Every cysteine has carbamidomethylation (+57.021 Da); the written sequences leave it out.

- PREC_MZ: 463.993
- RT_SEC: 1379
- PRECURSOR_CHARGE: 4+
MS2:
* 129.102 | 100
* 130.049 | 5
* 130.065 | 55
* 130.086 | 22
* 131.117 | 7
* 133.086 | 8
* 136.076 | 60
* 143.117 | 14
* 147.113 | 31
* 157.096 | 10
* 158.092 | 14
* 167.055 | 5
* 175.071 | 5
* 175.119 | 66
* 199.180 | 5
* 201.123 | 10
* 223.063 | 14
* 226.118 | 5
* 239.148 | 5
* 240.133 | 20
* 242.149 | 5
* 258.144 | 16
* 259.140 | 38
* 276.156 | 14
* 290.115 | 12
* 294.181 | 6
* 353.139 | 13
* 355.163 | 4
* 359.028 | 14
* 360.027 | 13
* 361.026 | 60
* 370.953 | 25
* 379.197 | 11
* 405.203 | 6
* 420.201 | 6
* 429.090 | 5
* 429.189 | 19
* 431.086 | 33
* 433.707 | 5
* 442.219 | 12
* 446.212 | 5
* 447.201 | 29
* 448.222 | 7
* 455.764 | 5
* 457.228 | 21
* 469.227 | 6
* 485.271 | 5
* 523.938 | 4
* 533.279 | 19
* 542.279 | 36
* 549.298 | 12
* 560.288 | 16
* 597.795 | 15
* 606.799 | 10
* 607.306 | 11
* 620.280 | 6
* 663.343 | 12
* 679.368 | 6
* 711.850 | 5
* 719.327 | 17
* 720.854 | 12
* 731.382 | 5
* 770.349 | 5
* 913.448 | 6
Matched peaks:
129.10,a1
130.09,y1-NH3
147.11,y1
157.10,b1
258.14,y2-H2O
276.16,y2
405.20,y3
448.22,y7-H2O++
457.23,y7++
485.27,int QKDL
533.28,y9-H2O++
542.28,y9++
597.80,y10-H2O++
606.80,y10++
607.31,y10++ isotope
663.34,y11++
711.85,y12-H2O++
720.85,y12++
913.45,y7
ID: (carb)-LQKDLEGLSQRHEEK [very high, 99%]
Precursor neutral mass: 1851.943 Da | Residues the ladder does not order: Q2-K3, G7-L8, S9-H12

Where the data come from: Biological source: Homo sapiens. Recorded for this sample: material: lung tissue; clinical group: lung squamous cell carcinoma tumor; method: label-free LC-MS/MS, Q Exactive, basic reversed-phase fractionation; fraction: bRPLC fraction 08. Cleavage enzyme: trypsin. The spectra were recorded with HCD fragmentation.